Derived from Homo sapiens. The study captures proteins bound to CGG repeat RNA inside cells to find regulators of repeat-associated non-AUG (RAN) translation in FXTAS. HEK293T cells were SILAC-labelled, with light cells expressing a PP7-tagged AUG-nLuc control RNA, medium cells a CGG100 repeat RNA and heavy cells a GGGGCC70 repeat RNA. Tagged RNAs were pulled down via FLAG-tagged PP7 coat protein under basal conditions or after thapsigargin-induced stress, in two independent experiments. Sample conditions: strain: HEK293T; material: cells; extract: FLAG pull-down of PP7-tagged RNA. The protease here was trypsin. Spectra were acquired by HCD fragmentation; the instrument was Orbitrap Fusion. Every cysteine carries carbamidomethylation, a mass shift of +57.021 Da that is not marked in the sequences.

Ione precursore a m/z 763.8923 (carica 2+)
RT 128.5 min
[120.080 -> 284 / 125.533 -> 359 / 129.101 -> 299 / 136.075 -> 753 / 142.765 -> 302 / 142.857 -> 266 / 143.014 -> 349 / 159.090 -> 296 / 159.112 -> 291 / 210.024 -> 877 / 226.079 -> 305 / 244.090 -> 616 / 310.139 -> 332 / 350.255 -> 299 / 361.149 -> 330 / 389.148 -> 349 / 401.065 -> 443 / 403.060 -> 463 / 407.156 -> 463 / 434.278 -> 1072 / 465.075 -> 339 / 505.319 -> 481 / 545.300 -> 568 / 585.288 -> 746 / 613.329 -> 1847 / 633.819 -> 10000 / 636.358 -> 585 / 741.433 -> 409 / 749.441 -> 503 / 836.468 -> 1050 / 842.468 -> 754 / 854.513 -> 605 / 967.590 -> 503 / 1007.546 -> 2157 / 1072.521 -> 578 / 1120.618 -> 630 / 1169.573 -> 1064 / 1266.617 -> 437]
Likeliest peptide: ENYLGNSLMAPVGR[+6.0201]
ID confidence: 99%
PTMs: a heavy SILAC label on R14; Calculated mass: 1525.7654 Da; Protein: Multiple myeloma tumor-associated protein 2 (MMTAG2, Q9BU76); Location: 28-41; Order not shown by the fragments: E1-N2, G5-N6, P11-R14
Ions assigned: {"1007.55": "y(10)", "434.28": "y(4)", "836.47": "y(8)", "136.08": "imm Y", "1120.62": "y(11)", "244.09": "b(2)", "636.36": "y(6)", "749.44": "y(7)", "505.32": "y(5)", "407.16": "b(3)", "389.15": "b(3)-H2O", "226.08": "b(2)-H2O"}